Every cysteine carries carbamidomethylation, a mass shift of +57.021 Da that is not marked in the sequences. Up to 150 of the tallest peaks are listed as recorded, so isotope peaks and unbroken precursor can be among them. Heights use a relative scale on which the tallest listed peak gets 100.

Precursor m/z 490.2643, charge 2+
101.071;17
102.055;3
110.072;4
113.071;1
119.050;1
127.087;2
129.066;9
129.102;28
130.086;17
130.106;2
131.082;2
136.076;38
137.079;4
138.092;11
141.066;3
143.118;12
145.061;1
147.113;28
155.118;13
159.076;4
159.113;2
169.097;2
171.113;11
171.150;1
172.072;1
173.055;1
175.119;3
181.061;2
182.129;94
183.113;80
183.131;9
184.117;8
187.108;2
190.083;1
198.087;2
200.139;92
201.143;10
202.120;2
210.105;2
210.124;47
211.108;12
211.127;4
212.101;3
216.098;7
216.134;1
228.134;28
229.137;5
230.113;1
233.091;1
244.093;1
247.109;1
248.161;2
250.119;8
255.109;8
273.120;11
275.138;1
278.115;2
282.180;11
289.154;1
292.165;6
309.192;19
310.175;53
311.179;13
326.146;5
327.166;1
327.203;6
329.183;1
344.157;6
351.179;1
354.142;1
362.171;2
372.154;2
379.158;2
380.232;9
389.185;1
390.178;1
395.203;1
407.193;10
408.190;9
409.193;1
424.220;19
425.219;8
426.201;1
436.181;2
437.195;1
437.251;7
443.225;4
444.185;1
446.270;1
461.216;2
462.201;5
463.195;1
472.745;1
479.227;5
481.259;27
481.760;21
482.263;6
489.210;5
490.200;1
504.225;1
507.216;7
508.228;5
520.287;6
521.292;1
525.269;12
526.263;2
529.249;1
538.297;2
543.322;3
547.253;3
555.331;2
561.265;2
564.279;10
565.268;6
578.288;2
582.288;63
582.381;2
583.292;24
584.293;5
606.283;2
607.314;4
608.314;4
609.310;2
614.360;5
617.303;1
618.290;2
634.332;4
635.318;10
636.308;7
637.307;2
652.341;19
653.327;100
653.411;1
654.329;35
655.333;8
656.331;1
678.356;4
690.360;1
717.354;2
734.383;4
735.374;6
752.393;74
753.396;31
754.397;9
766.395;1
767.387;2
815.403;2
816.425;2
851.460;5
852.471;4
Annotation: y6 at 653.327, a2 at 200.139, y7 at 752.393, y5 at 582.288, y2 at 310.175, b2-H2O at 210.124, imm. Y at 136.076, y6 13C at 654.329, y7 13C at 753.396, y1-H2O at 129.102, y1 at 147.113, b2 at 228.134, precursor-H2O^2 at 481.259, y5 13C at 583.292, precursor-H2O^2 13C at 481.760, b3-H2O at 309.192, b7-H2O at 652.341, y3 at 424.220, y1-NH3 at 130.086, a1 at 101.071, y2 13C at 311.179, int(VA-CO) at 143.118, y4 at 525.269, b2-NH3 at 211.108, int(VA) at 171.113, int(GTN) at 273.120, a2 13C at 201.143, y3-NH3 at 407.193, y6-H2O at 635.318, y5-H2O at 564.279, int(AG) at 129.066, b4-H2O at 380.232, y7 13C2 at 754.397, y6 13C2 at 655.333, y3 13C at 425.219, int(GTN-H2O) at 255.109, int(NY-CO) at 250.119, int(TN) at 216.098, b5-H2O at 437.251, int(AGTN) at 344.157, precursor-H2O^2 13C2 at 482.263, b3 at 327.203, y7-NH3 at 735.374, y2-H2O at 292.165, y5 13C2 at 584.293, y8 at 851.460, b2 13C at 229.137, imm. Y 13C at 137.079, b2-H2O 13C at 211.127, int(GT) at 159.076, y7-H2O at 734.383, int(GT-H2O) at 141.066, b6-H2O at 538.297, int(GTNY) at 436.181, b8-H2O at 815.403, int(TNY) at 379.158, int(NY) at 278.115, y1-H2O 13C at 130.106, int(GT-CO) at 131.082, int(TN-H2O) at 198.087, int(AGT) at 230.113, y6 13C3 at 656.331, y6^2 at 327.166, int(VAGT) at 329.183
ID: QVVAGTNYK
How sure: very strong, 99%
Other candidates: nothing close
Modifications: none
Elemental formula: C43H70N12O14
Error: +0.6 ppm
Observed mass: 978.514 Da
Stretches of unproven order: none

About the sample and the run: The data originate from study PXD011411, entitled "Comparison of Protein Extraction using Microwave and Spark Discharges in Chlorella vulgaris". Organism: Chlorella vulgaris. Conditions of this sample: material: whole cells; treatment: spark discharge; extract: pellet; time: directly processed. Enzyme: trypsin. The instrument in this experiment was Q Exactive; ions were fragmented by HCD.